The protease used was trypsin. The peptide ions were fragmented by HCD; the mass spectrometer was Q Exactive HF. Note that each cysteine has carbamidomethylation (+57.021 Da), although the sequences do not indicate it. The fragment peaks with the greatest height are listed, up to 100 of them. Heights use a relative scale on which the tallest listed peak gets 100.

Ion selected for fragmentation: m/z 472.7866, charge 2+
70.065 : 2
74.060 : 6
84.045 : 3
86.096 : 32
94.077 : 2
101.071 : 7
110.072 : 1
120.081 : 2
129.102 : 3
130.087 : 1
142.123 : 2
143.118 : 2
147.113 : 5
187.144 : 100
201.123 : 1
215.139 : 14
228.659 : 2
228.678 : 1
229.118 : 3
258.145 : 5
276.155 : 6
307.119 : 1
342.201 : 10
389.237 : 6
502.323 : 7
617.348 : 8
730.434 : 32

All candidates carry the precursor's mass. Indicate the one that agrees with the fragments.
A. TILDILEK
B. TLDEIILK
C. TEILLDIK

A (TILDILEK). b and y ions matched in the spectrum: 7 for A, 3 for B and 1 for C.

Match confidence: near certain, 99%
Ion assignments: y1 at 147.113, y2 at 276.155, y3 at 389.237, y4 at 502.323, y5 at 617.348, y6 at 730.434, b2 at 215.139, y1-H2O at 129.102, y1-NH3 at 130.087, y2-H2O at 258.145, a1 at 74.060, a2 at 187.144, int(LD-CO) at 201.123, int(LD) at 229.118, int(ILD) at 342.201, immonium E-H2O at 84.045, immonium L/I at 86.096